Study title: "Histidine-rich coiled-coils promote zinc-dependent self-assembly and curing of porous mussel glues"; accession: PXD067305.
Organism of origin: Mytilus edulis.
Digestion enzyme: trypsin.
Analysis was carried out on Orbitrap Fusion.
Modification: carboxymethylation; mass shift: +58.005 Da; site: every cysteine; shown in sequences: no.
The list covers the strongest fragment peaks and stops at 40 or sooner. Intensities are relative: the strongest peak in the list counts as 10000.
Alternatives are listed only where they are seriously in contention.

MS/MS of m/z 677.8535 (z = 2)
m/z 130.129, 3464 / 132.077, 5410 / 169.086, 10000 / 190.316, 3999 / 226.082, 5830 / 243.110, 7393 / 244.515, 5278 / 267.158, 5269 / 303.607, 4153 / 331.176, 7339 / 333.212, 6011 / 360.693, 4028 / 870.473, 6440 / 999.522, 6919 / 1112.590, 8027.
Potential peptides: {"NQLENYIFSVK": 0.90}
Modifications: none | Molecular formula: C62H95N15O19 | Calculated mass: 1353.6929 Da | Precursor mass error: -0.3 ppm | Matched intensity: 45% | Bonds covered: 4 of 10 | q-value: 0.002 | Neutral mass: 1353.692 Da
Matched peaks:
m/z 130.129, 3464 (unknown) / 132.077, 5410 (unknown) / 169.086, 10000 (unknown) / 190.316, 3999 (unknown) / 226.082, 5830 (b2-NH3) / 243.110, 7393 (b2) / 244.515, 5278 (unknown) / 267.158, 5269 (unknown) / 303.607, 4153 (unknown) / 331.176, 7339 (unknown) / 333.212, 6011 (y3) / 360.693, 4028 (unknown) / 870.473, 6440 (y7) / 999.522, 6919 (y8) / 1112.590, 8027 (y9).